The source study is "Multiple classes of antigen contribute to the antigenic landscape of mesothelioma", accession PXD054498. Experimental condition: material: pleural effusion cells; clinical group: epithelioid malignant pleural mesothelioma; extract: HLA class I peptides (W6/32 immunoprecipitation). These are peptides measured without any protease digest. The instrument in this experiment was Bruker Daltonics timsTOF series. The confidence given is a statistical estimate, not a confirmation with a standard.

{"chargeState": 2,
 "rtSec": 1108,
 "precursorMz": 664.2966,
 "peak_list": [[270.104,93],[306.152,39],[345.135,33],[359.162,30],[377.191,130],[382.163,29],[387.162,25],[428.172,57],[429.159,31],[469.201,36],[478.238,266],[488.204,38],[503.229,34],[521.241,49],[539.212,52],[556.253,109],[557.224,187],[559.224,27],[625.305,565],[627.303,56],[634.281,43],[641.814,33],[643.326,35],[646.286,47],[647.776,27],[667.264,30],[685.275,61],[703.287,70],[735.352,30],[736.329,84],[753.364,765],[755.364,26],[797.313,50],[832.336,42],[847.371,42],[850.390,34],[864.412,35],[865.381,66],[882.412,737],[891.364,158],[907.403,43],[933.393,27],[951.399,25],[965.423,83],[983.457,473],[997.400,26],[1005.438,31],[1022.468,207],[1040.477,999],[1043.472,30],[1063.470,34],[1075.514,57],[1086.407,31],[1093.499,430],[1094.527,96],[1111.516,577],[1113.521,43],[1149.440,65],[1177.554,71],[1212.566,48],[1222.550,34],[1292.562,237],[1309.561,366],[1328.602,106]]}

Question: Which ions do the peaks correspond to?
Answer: 306.152 y(2); 377.191 y(3); 478.238 y(4); 625.305 y(5); 753.364 y(6); 882.412 y(7); 983.457 y(8); 1040.477 y(9); 1111.516 y(10); 556.253 y(10)²⁺; 1212.566 y(11); 345.135 b(4); 703.287 b(7); 951.399 b(9); 1022.468 b(10); 735.352 y(6)-H2O; 736.329 y(6)-NH3; 864.412 y(7)-H2O; 865.381 y(7)-NH3; 965.423 y(8)-H2O; 1093.499 y(10)-H2O; 270.104 b(3)-H2O; 428.172 b(5)-H2O; 557.224 b(6)-H2O; 685.275 b(7)-H2O; 832.336 b(8)-H2O; 933.393 b(9)-H2O; 1005.438 b(10)-NH3

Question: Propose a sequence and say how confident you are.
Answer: DTAGTEQFTAMR (prob. 99%)

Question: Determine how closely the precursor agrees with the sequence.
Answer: The m/z calculates to 664.3010, so the error is -6.6 ppm.

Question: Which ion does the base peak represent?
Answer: That's y(9) at m/z 1040.477, in other words the last 9 residues (GTEQFTAMR), charge 1+.

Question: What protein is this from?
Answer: Ras-related protein Rap-1A (RAP1A, P62834), residues 57 to 68 (not unique: other genes encoding it, 2).

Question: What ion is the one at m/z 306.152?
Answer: The annotation at m/z 306.152 is y(2), which stands for the last 2 residues (MR), charge 1+.